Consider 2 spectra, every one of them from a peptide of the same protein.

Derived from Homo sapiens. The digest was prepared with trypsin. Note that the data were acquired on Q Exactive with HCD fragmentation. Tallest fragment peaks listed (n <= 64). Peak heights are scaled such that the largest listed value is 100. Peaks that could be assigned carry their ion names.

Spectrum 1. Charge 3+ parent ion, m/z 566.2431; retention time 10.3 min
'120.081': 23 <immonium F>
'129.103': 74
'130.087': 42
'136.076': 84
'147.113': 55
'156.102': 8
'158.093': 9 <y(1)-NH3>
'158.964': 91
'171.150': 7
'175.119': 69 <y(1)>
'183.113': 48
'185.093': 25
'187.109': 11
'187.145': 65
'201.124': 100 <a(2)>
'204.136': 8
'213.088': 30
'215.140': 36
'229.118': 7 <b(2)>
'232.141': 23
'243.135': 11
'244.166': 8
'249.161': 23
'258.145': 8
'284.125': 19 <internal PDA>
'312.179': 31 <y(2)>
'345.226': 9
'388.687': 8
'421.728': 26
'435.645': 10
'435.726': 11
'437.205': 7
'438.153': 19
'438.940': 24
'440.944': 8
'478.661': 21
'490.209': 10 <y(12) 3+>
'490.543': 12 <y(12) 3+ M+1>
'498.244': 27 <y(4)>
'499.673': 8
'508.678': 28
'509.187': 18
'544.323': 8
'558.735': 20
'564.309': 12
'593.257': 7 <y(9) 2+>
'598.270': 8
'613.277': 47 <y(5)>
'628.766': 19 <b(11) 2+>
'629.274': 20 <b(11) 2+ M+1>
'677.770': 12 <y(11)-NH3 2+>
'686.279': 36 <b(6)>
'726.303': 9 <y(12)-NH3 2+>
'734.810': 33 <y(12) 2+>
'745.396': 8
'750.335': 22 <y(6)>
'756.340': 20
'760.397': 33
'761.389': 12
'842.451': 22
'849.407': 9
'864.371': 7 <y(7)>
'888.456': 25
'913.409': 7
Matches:
1. EVPDAC(pam)FNHN(deam)GEHR, probability 0.99

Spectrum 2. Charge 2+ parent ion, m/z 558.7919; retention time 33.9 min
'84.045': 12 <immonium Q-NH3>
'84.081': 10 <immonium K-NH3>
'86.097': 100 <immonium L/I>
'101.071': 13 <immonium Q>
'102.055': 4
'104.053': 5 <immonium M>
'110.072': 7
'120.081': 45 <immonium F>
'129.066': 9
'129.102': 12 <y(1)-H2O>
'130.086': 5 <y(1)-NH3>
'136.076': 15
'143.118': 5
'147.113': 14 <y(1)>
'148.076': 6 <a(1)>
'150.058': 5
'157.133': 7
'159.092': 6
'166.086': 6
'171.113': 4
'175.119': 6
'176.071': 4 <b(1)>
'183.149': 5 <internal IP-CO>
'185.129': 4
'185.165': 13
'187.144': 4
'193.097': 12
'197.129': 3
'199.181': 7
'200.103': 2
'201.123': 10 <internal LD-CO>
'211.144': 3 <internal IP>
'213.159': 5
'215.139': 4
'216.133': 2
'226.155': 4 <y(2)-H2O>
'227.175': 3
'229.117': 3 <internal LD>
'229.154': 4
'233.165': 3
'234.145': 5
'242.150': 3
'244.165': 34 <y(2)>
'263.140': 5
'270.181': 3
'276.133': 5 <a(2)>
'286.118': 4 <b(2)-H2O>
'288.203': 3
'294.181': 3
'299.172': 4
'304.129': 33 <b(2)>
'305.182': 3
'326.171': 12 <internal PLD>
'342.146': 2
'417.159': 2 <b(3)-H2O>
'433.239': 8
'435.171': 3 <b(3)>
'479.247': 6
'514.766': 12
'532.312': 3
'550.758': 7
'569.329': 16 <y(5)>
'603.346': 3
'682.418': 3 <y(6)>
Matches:
1. (fo)-FQMIPLDPK, probability 0.85

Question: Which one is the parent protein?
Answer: Thrombospondin-1 (THBS1, P07996).

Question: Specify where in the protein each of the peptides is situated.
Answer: EVPDACFNHNGEHR (594-607), FQMIPLDPK (960-968).

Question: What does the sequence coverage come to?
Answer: Covered: 23 of 1170 residues = 2%.